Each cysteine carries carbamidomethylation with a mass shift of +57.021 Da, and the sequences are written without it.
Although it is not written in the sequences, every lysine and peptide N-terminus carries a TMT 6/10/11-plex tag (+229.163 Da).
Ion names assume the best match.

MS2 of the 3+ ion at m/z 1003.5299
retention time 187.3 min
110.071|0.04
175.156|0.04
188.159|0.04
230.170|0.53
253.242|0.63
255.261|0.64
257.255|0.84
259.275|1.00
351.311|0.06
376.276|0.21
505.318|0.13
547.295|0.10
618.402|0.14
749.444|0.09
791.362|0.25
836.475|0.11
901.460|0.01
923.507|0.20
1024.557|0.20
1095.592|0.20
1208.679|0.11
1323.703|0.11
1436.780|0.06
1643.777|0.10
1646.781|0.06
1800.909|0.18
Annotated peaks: intact tag = 230.170 | b(5)+ = 791.362 | y(1)+ = 376.276 | y(8)+ = 1095.592 | y(7)+ = 1024.557 | y(6)+ = 923.507 | b(11)+ = 1800.909 | y(3)+ = 618.402 | y(2)+ = 505.318 | y(5)+ = 836.475 | y(10)+ = 1323.703 | y(9)+ = 1208.679 | b(3)+ = 547.295 | y(4)+ = 749.444 | y(11)+ = 1436.780
What it could be:
1) TTDEDKFNYLDLATSSMLEK	secure
Formula: C124[13C]12H217N26[15N]3O44S | Explained intensity: 43% | Bond coverage: 13 of 19 | Protein match: Eukaryotic translation initiation factor 3 subunit H (MGAL_10B032148, A0A8B6CXE3) | Neutral mass: 3007.568 Da | Residues whose order the peaks leave open: T1-D3, E4-D5, K6-Y9

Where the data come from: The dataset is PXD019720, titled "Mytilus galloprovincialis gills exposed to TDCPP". The sample analysed here came from Mytilus galloprovincialis. Recorded for this sample: run type: fraction series; material: gills; mixed conditions: control, solvent control (acetone) and TDCPP 10 µg/L at 7 and 28 days; extract: high pH reversed-phase peptide fraction; fraction: fraction 5. Proteolysis was carried out with trypsin. Data were collected on LTQ Orbitrap Elite.